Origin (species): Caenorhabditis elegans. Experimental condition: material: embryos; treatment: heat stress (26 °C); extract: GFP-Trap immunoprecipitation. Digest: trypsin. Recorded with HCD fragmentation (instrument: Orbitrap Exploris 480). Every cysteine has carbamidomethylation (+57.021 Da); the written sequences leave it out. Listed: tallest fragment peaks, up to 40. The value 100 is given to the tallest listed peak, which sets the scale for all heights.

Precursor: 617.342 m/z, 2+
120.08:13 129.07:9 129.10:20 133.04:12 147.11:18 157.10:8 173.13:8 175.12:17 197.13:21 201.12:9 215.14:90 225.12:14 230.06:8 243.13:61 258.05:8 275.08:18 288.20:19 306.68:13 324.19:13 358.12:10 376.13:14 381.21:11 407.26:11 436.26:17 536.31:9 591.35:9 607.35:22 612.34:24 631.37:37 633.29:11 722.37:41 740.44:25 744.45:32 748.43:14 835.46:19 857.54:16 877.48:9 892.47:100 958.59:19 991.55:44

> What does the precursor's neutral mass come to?
The calculation (m/z − 1.00728) × 2 returns 1232.669 Da.

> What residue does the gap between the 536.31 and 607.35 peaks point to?
Observed 71.04, residue mass 71.04, matched to alanine (A).

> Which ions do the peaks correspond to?
ion	m/z
Imm-F	120.08
y1-H2O	129.10
y1	147.11
int. VG	157.10
a2	215.14
b2-H2O	225.12
b2	243.13
b3-H2O	324.19
b4-H2O	381.21
y3	407.26
y4	536.31
y5	607.35
y6	722.37
y7	835.46
y8	892.47
y9	991.55

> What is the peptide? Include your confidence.
- ELVGLDAEFIK [very strong, 99%]

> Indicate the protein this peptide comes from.
PolyA-specific ribonuclease subunit panl-2 (panl-2, P53015), residues 907 to 917.